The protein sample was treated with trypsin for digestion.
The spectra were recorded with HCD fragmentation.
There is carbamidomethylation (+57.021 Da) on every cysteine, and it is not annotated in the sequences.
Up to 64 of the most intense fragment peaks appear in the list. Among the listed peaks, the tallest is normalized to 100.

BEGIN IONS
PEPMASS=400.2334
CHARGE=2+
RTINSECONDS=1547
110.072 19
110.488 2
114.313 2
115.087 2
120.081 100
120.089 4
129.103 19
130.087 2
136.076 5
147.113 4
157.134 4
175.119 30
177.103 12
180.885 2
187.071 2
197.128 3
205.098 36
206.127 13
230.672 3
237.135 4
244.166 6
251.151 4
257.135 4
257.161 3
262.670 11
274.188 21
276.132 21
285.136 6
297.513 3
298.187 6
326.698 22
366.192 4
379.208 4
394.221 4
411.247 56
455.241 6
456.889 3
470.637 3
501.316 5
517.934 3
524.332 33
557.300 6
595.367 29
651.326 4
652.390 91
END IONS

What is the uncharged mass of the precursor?
798.452 Da, where the mass equals 2 times (m/z − 1.00728).

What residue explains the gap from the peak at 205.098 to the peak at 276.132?
The peaks are 71.034 apart, matching alanine (A) with residue mass 71.037.

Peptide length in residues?
Peptide length = 7 residues.

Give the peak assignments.
175.119 [y1]; 274.188 [y2]; 411.247 [y3]; 524.332 [y4]; 262.670 [y4^2]; 595.367 [y5]; 298.187 [y5^2]; 652.390 [y6]; 326.698 [y6^2]; 205.098 [b2]; 276.132 [b3]; 257.161 [y2-17]; 394.221 [y3-17]; 177.103 [a2]; 237.135 [internal HV]; 251.151 [internal IH]; 379.208 [internal GAIH]; 110.072 [H immonium]; 120.081 [F immonium]

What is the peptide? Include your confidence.
  FGAIHVR, high

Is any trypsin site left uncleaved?
No site was missed.

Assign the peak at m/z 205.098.
At m/z 205.098 the ion is b2, which denotes the first 2 residues (FG), charge 1+.